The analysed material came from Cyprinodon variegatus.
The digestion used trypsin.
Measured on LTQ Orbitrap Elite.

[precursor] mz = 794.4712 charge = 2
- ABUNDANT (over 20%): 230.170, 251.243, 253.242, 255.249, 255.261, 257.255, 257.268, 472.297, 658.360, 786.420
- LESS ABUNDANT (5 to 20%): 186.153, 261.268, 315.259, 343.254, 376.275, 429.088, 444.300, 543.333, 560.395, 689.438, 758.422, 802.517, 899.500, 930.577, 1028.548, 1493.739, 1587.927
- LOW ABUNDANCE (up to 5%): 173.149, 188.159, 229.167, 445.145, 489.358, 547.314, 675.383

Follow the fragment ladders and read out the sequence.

Precursor m/z = 794.4712, charge = 2+, neutral mass = 1586.928 Da.

y ladder as read from the C-terminus, with water plus a proton (19.018) as the base:
y1 376.275: +357.257 = K(+229.16)
y2 489.358: +113.083 = L/I
y3 560.395: +71.037 = A
y4 689.438: +129.043 = E
y5 802.517: +113.079 = L/I
y6 930.577: +128.060 = Q
Spacing between the final y ion and MH+: 657.36 = a gap that this step does not resolve

Reading from the N-terminal end, the b series starts at a proton (1.007):
b1 343.254: +342.247 = L/I with the terminal +229.16
b2 472.297: +129.043 = E
b3 543.333: +71.036 = A
b4 658.360: +115.027 = D
b5 786.420: +128.060 = Q
b6 899.500: +113.080 = L/I
b7 1028.548: +129.048 = E
Delta (MH+ - H2O - last b): 541.38 = a gap that this step does not resolve

Record: peptide (tmt)-LEADQIEALK(tmt), matched; mass 1586.929 Da, calculated. The ladders do not distinguish L from I.

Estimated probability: 0.99
Peaks accounted for: [(230.170, "whole tag"), (315.259, "a(1)"), (343.254, "b(1)"), (376.275, "y(1)"), (444.300, "a(2)"), (472.297, "b(2)"), (489.358, "y(2)"), (543.333, "b(3)"), (560.395, "y(3)"), (658.360, "b(4)"), (689.438, "y(4)"), (758.422, "a(5)"), (786.420, "b(5)"), (802.517, "y(5)"), (899.500, "b(6)"), (930.577, "y(6)"), (1028.548, "b(7)"), (1587.927, "parent")]